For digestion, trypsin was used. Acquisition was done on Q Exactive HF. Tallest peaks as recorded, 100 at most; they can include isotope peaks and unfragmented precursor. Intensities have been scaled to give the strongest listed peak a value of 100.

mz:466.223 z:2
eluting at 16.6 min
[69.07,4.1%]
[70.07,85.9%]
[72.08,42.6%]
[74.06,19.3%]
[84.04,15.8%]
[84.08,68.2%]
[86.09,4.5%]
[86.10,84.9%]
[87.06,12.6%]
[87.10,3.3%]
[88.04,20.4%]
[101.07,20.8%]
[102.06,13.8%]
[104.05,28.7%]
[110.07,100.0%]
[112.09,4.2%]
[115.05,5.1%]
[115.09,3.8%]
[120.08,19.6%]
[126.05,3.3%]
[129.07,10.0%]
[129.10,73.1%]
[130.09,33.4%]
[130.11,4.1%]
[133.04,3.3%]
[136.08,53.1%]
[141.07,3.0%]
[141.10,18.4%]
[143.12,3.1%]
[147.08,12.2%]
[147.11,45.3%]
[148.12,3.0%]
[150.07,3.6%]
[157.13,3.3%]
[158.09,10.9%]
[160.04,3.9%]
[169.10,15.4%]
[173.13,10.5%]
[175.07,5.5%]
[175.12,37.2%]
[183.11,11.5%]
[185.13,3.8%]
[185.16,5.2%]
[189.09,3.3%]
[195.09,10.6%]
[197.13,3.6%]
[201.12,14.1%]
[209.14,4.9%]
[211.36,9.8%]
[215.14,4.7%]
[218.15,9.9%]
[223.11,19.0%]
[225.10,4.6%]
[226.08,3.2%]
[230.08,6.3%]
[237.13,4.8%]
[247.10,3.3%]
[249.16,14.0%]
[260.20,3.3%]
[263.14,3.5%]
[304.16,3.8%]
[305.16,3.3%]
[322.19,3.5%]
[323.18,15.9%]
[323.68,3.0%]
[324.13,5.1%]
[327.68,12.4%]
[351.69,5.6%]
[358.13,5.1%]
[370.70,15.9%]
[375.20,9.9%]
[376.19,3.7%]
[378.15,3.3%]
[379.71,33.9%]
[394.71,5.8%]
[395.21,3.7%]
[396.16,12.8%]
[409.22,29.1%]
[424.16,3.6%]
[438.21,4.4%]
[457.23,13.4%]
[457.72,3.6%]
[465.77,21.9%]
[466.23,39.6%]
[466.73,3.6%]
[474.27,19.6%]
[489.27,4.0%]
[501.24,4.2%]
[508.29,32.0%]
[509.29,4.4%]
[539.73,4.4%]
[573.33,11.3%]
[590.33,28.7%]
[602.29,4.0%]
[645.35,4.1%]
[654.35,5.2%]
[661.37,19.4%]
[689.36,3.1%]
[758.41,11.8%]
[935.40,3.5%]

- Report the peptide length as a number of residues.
  Length: 9 residues.

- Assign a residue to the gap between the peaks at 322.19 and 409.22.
  Gap: 87.03 | Match: serine (S) | Residue mass: 87.03

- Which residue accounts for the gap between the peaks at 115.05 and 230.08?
  Observed difference: 115.03. Matching residue: aspartate (D). Residue mass: 115.03.

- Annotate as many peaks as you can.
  [(175.12, "y1"), (322.19, "y2"), (409.22, "y3"), (508.29, "y4"), (645.35, "y5"), (323.18, "y5^2+"), (351.69, "y6^2+"), (115.05, "b2"), (230.08, "b3"), (424.16, "b5"), (158.09, "y1-NH3"), (87.06, "a2"), (396.16, "a5"), (72.08, "imm. V"), (88.04, "imm. D"), (110.07, "imm. H"), (112.09, "imm. R-NH3"), (120.08, "imm. F"), (323.68, "y5^2+ M+1"), (509.29, "y4 M+1")]

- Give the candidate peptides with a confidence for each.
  {"GGDGHVSFR": "secure, 99%"}